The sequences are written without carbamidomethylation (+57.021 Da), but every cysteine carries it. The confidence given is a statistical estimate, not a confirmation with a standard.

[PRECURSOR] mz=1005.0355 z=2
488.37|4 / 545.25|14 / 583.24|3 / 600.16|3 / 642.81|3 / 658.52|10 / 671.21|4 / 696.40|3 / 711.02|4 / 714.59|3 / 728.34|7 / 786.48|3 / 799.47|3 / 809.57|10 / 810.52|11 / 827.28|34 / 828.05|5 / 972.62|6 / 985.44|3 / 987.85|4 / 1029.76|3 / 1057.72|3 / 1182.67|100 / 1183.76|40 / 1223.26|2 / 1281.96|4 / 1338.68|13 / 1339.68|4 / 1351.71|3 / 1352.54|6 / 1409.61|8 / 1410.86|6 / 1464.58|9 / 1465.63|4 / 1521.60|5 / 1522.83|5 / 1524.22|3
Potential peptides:
1. VMGQALAGVPLWQLGPESR - 99%
Mods: none
Calculated monoisotopic mass: 2008.0564 Da
Precursor error: +0.0 ppm
Bond coverage: 10 of 18
Residues the ladder does not order: V1-A5, P10-L11, P16-R19
Fragment annotation: 488.37 y4, 545.25 y5, 583.24 b6-NH3, 600.16 b6, 658.52 y6, 671.21 b7, 728.34 b8, 786.48 y7, 799.47 a9, 809.57 b9-H2O, 810.52 b9-NH3, 827.28 b9, 972.62 y8, 1182.67 y10, 1183.76 y10+i, 1338.68 y12, 1339.68 y12+i, 1351.71 b13, 1409.61 y13, 1464.58 b14, 1465.63 b14+i, 1521.60 b15, 1522.83 y14

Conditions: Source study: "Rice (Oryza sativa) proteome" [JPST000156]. Sample origin: Oryza sativa. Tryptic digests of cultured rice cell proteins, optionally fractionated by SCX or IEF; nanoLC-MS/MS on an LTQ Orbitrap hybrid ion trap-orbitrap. Experimental condition: material: undifferentiated cultured cells; extract: tryptic digest. The digestion used trypsin. The spectra were recorded on LTQ Orbitrap. Expect fragment mass errors of up to 0.5 m/z.